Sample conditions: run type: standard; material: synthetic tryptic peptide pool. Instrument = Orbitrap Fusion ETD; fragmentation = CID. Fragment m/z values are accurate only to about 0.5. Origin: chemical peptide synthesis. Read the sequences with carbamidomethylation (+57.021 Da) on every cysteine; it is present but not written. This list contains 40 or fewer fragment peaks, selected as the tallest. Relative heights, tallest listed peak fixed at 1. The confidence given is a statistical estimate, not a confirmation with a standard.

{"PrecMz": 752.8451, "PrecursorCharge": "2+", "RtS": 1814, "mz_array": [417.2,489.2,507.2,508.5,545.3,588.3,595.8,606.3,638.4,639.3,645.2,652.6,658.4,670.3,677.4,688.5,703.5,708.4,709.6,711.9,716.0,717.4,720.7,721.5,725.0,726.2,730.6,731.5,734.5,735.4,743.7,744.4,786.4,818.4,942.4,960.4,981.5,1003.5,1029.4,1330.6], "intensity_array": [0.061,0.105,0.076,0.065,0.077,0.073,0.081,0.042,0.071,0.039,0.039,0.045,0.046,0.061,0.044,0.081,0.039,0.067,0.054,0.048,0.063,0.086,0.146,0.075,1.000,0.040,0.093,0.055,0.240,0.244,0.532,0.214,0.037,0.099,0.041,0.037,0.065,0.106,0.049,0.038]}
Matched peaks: y3 at 417.2; y4 at 545.3; y5 at 658.4; y12(2+) at 688.5; parent-18(2+) at 743.7; y6 at 786.4; b9-18 at 942.4; b9 at 960.4; y8 at 1003.5; b12 at 1330.6
Top hit: [+42.0106]-SADDAGCQLQELR
How sure: 85%
Runners-up: something else, probability 15%
Theoretical neutral mass: 1503.6624 Da
Precursor error: +8.8 ppm
Share of listed intensity explained: 24%
Bonds covered: 7 of 12
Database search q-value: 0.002
Measured neutral mass: 1503.676 Da